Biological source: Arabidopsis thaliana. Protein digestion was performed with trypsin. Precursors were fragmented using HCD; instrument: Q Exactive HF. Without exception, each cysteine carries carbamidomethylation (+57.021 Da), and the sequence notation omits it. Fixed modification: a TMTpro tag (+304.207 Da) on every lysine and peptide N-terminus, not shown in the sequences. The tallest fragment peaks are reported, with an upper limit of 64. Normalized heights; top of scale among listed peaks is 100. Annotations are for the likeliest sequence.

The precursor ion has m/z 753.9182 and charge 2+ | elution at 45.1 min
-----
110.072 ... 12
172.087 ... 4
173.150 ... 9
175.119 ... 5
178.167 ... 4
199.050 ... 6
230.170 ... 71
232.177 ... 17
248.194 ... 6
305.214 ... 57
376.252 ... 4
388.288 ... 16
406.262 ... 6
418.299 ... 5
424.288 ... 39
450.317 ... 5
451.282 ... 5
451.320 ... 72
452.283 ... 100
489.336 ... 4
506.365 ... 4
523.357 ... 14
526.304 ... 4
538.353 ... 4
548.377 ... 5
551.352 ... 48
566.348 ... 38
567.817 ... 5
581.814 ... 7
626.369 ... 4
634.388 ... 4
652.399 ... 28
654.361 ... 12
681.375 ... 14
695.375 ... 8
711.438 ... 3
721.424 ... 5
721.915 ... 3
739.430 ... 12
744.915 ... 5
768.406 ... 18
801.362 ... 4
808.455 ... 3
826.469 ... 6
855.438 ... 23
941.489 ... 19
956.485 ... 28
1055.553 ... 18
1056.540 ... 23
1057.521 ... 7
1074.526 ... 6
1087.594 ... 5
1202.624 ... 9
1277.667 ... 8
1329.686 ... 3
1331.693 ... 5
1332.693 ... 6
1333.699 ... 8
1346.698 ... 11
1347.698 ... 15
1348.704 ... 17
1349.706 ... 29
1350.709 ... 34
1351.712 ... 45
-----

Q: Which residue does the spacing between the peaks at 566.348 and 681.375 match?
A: Here the gap is 115.027, a match for aspartate (D) with its residue mass of 115.027.

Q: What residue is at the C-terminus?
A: Residue: lysine (K).

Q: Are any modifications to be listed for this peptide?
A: None to report.

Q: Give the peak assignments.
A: {"451.320": "y_1 +K", "566.348": "y_2 +D", "681.375": "y_3 +D", "768.406": "y_4 +S", "855.438": "y_5 +S", "956.485": "y_6 +T", "1055.553": "y_7 +V", "452.283": "b_1 +F", "551.352": "b_2 +V", "652.399": "b_3 +T", "739.430": "b_4 +S", "826.469": "b_5 +S", "941.489": "b_6 +D", "634.388": "b_3-H2O", "721.424": "b_4-H2O", "808.455": "b_5-H2O", "424.288": "a_1", "523.357": "a_2", "711.438": "a_4", "744.915": "parent-H2O(2+)", "305.214": "whole tag"}

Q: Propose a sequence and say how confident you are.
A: FVTSSDDK
Certainty: near certain